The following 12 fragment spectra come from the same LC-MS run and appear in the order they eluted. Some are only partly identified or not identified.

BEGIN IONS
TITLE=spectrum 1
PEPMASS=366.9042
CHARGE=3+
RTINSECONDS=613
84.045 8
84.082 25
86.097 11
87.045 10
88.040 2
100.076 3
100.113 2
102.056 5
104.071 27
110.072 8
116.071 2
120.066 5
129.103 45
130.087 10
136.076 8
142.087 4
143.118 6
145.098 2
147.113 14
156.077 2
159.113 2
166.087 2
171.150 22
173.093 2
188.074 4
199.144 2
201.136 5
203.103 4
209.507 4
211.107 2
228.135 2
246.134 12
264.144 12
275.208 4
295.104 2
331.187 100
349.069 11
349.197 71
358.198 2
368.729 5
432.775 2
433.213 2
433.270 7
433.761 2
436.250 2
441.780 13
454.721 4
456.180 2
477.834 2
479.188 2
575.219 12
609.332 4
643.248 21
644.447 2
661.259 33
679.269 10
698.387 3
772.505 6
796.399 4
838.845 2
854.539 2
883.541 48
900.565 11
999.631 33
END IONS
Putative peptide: VVQQQKLKK (99%)
Ion assignments:
147.11 y(1)
275.21 y(2)
644.45 y(5)
772.51 y(6)
900.57 y(7)
999.63 y(8)
199.14 b(2)
129.10 y(1)-H2O
130.09 y(1)-NH3
883.54 y(7)-NH3
171.15 a(2)
84.05 immonium Q-NH3
84.08 immonium K-NH3
86.10 immonium L/I

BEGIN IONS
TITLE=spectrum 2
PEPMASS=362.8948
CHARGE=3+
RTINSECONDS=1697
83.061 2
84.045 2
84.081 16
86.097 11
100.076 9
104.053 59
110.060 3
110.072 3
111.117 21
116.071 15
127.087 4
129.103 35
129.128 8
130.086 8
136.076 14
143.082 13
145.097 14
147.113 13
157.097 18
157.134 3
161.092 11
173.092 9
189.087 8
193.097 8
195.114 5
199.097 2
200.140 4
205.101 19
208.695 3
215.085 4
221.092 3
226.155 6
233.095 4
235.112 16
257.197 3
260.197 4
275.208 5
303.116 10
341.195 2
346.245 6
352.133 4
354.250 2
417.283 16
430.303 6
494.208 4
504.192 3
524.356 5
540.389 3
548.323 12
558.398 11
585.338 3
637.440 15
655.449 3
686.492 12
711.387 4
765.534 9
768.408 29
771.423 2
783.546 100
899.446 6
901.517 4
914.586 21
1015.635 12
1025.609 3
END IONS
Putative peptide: ATMPKKGILK (99%)
Ion assignments:
147.11 y(1)
260.20 y(2)
430.30 y(4)
558.40 y(5)
686.49 y(6)
783.55 y(7)
914.59 y(8)
1015.64 y(9)
173.09 b(2)
129.10 y(1)-H2O
130.09 y(1)-NH3
145.10 a(2)
205.10 int(TM-CO)
215.09 int(TM-H2O)
226.16 int(PK)
233.10 int(TM)
257.20 int(KK)
354.25 int(PKK)
524.36 int(PKKGI)
637.44 int(PKKGIL)
84.08 immonium K-NH3
86.10 immonium L/I
104.05 immonium M
Probable second peptide in the scan: STMGYMAAKK/3 at m/z 363.18, with b(2) 189.09, y(2) 275.21, y(3) 346.25, y(4) 417.28, y(5) 548.32, y(6) 711.39, y(7) 768.41, y(8) 899.45

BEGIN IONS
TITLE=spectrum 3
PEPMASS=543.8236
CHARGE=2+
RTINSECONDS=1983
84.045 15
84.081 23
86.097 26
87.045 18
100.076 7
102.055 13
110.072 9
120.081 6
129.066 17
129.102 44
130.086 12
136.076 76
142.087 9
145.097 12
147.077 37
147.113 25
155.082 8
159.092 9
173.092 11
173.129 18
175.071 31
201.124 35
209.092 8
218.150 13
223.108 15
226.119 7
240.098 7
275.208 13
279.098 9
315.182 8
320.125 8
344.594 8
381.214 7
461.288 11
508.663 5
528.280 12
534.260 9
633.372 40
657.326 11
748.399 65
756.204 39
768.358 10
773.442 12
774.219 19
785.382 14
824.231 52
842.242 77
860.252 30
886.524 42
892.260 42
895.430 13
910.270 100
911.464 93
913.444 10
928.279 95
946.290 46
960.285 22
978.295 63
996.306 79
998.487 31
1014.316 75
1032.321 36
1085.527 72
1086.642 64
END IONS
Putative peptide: TVLHRIYGK (90%)
Ion assignments:
147.11 y(1)
773.44 y(6)
886.52 y(7)
201.12 b(2)
129.10 y(1)-H2O
130.09 y(1)-NH3
173.13 a(2)
1086.64 precursor
84.08 immonium K-NH3
86.10 immonium L/I
110.07 immonium H
136.08 immonium Y
Probable second peptide in the scan: SSYDTAWKK/2 at m/z 543.27, with b(2) 175.07, y(2) 275.21, y(3) 461.29, y(5) 633.37, y(6) 748.40, y(7) 911.46

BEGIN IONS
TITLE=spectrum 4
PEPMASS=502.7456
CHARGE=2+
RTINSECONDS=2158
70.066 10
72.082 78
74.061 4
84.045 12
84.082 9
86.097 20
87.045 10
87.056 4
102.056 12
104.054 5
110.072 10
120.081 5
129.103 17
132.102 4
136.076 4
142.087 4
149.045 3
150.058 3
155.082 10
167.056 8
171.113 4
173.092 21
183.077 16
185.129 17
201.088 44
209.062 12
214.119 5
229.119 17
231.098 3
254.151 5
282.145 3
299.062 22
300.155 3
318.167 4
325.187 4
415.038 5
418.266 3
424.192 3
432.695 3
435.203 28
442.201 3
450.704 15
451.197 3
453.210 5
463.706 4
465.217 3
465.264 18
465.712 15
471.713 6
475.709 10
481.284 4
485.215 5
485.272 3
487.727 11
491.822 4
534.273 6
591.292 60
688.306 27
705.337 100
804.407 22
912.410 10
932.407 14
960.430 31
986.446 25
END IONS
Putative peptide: EAVNGVREM (99%)
Ion assignments:
150.06 y(1)
435.20 y(3)
534.27 y(4)
591.29 y(5)
705.34 y(6)
804.41 y(7)
201.09 b(2)
300.16 b(3)
688.31 y(6)-NH3
183.08 b(2)-H2O
282.15 b(3)-H2O
453.21 b(5)-H2O
102.06 a(1)
173.09 a(2)
171.11 int(AV)
214.12 int(VN)
72.08 immonium V
84.05 immonium E-H2O
87.06 immonium N
104.05 immonium M

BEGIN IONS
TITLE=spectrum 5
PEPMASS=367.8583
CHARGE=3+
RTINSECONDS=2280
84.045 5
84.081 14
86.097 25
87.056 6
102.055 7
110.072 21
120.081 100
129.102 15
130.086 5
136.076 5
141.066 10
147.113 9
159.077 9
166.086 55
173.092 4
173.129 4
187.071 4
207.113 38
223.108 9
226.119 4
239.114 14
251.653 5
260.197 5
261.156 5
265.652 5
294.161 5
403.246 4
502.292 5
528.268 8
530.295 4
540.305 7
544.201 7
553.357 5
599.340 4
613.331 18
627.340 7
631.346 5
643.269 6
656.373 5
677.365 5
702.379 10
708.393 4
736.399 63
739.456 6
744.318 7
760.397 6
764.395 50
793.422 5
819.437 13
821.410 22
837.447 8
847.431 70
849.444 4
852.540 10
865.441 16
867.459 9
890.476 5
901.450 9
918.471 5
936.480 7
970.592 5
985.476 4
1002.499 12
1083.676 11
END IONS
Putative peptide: SFHRVHTAF (99%)
Ion assignments:
166.09 y(1)
867.46 y(7)
528.27 b(4)
627.34 b(5)
764.40 b(6)
865.44 b(7)
936.48 b(8)
849.44 y(7)-H2O
847.43 b(7)-H2O
918.47 b(8)-H2O
207.11 a(2)
599.34 a(5)
736.40 a(6)
837.45 a(7)
173.09 int(TA)
239.11 int(HT)
530.30 int(HRVH)
540.31 int(FHRV)
110.07 immonium H
120.08 immonium F

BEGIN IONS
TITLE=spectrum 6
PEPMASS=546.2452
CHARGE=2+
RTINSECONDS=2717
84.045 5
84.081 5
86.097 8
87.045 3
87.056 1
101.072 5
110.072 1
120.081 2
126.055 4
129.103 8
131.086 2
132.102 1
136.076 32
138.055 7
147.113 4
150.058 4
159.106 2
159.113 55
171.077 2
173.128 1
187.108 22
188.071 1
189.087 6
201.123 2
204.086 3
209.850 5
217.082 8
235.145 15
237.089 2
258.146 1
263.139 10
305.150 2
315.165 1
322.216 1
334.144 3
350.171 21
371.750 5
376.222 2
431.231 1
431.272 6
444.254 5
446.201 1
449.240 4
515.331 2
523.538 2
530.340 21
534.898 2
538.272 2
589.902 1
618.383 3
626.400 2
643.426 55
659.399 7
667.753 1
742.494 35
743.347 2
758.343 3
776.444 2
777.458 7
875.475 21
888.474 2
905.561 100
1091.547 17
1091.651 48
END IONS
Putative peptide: TPNPGYQPSM (80%)
Ion assignments:
150.06 y(1)
237.09 y(2)
334.14 y(3)
758.34 b(7)
84.05 immonium Q-NH3
87.06 immonium N
101.07 immonium Q
136.08 immonium Y
Probable second peptide in the scan: SVYVLVRQK/2 at m/z 546.33, with y(1) 147.11, b(2) 187.11, b(3) 350.17, y(3) 431.27, b(4) 449.24, y(4) 530.34, y(5) 643.43, y(6) 742.49, y(7) 905.56

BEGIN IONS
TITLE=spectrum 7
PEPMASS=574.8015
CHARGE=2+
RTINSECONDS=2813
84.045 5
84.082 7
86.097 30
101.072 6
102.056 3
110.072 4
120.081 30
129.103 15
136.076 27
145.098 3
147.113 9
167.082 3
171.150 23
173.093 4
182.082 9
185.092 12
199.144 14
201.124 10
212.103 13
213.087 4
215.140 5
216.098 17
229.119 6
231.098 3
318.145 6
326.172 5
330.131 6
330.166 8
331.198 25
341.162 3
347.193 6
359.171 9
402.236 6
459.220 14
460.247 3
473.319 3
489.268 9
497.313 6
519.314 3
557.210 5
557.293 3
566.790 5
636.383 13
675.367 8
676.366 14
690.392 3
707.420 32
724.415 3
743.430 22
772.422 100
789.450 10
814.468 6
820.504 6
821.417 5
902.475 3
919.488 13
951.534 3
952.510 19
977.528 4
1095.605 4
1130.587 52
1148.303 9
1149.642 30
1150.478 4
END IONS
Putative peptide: QTFPSVSAPSK (99%)
Ion assignments:
147.11 y(1)
331.20 y(3)
402.24 y(4)
489.27 y(5)
675.37 y(7)
772.42 y(8)
919.49 y(9)
460.25 y(9)++
129.10 y(1)-H2O
212.10 b(2)-H2O
213.09 b(2)-NH3
359.17 b(3)-H2O
101.07 a(1)
84.05 immonium Q-NH3
84.08 immonium K-NH3
120.08 immonium F

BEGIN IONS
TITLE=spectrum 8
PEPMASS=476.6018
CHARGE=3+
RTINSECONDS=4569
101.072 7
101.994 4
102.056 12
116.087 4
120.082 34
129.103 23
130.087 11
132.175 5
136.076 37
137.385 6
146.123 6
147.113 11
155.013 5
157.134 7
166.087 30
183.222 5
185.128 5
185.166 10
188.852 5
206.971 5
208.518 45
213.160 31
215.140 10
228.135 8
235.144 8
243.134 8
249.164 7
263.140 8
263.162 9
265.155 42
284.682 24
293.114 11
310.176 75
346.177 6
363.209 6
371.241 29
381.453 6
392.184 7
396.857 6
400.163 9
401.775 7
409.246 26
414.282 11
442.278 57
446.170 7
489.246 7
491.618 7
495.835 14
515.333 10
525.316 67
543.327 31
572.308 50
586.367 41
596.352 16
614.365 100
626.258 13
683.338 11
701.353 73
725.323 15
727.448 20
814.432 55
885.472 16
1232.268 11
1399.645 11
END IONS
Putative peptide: RTIATALEYVYK (99%)
Ion assignments:
147.11 y(1)
310.18 y(2)
409.25 y(3)
572.31 y(4)
701.35 y(5)
814.43 y(6)
885.47 y(7)
371.24 b(3)
442.28 b(4)
543.33 b(5)
614.37 b(6)
727.45 b(7)
129.10 y(1)-H2O
130.09 y(1)-NH3
683.34 y(5)-H2O
525.32 b(5)-H2O
263.16 b(5)-H2O++
596.35 b(6)-H2O
414.28 a(4)
515.33 a(5)
586.37 a(6)
157.13 int(IA-CO)
185.13 int(IA)
215.14 int(TI)
235.14 int(YV-CO)
243.13 int(LE)
263.14 int(YV)
293.11 int(EY)
392.18 int(EYV)
102.06 immonium E
136.08 immonium Y

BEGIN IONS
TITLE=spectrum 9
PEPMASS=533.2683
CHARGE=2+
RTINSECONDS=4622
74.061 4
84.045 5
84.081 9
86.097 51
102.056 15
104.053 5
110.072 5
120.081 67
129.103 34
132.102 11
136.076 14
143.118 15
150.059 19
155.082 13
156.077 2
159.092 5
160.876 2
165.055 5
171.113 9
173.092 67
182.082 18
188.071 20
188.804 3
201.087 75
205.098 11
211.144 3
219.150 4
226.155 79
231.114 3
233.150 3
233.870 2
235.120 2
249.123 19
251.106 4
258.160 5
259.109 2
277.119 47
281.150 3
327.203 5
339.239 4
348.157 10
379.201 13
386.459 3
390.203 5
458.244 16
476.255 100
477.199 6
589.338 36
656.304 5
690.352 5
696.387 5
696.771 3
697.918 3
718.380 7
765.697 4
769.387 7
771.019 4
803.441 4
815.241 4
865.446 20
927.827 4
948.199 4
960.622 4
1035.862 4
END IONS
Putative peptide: AEFELPKTM (99%)
Ion assignments:
150.06 y(1)
251.11 y(2)
379.20 y(3)
476.26 y(4)
589.34 y(5)
718.38 y(6)
865.45 y(7)
201.09 b(2)
348.16 b(3)
477.20 b(4)
458.24 y(4)-H2O
173.09 a(2)
211.14 int(LP)
226.16 int(PK)
249.12 int(EF-CO)
259.11 int(EF-H2O)
277.12 int(EF)
327.20 int(PKT)
339.24 int(LPK)
390.20 int(FEL)
74.06 immonium T
84.05 immonium E-H2O
84.08 immonium K-NH3
86.10 immonium L/I
102.06 immonium E
104.05 immonium M
120.08 immonium F

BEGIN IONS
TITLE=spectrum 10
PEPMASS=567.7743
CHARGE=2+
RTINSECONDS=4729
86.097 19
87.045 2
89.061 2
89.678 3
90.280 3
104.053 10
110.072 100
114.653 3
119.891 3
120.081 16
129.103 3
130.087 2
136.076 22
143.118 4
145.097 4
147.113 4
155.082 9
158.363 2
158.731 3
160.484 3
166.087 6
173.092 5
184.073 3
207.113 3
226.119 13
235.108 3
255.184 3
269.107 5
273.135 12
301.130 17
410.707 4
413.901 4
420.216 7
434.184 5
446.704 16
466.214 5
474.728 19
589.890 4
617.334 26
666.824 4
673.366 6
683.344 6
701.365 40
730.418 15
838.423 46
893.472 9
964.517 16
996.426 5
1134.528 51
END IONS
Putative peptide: HYSTLVHMF (85%)
Ion assignments:
166.09 y(1)
434.18 y(3)
301.13 b(2)
701.37 b(6)
838.42 b(7)
410.71 b(7)-H2O++
273.14 a(2)
673.37 a(6)
269.11 int(HM)
86.10 immonium L/I
104.05 immonium M
110.07 immonium H
120.08 immonium F
136.08 immonium Y

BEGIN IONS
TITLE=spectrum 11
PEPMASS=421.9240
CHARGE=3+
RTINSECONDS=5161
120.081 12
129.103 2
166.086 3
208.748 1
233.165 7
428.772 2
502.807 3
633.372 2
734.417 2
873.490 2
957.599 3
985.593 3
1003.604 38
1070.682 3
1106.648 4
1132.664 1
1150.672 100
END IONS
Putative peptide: IFIRTPRTLF (99%)
Ion assignments:
166.09 y(1)
633.37 y(5)
734.42 y(6)
1003.60 y(8)
1150.67 y(9)
985.59 b(8)
873.49 y(7)-NH3
1132.66 y(9)-H2O
233.17 a(2)
957.60 a(8)
120.08 immonium F

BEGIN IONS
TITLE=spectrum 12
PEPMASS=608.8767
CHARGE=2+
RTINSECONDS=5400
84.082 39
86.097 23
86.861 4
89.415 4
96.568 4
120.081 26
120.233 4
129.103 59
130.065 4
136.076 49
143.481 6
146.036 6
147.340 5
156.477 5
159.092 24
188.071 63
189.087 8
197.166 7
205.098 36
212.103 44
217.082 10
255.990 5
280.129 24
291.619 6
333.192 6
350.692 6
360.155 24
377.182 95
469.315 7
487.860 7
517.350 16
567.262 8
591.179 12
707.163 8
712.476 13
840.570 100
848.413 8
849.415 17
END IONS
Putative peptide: KFLKPIIPNF (90%)
Ion assignments:
280.13 y(2)
377.18 y(3)
517.35 b(4)
840.57 b(7)
469.32 b(8)++
360.16 y(3)-NH3
84.08 immonium K-NH3
86.10 immonium L/I
120.08 immonium F

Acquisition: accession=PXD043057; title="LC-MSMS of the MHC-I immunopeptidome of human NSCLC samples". Derived from Homo sapiens. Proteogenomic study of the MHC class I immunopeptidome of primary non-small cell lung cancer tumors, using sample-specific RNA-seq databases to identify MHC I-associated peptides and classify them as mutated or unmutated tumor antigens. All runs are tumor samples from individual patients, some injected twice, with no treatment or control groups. The sample: material: lung tumor tissue; clinical group: non-small cell lung carcinoma; extract: MHC class I immunoprecipitation (W6/32), eluted peptides. The experiment did not involve protease digestion of the sample. Instrument = orbitrap.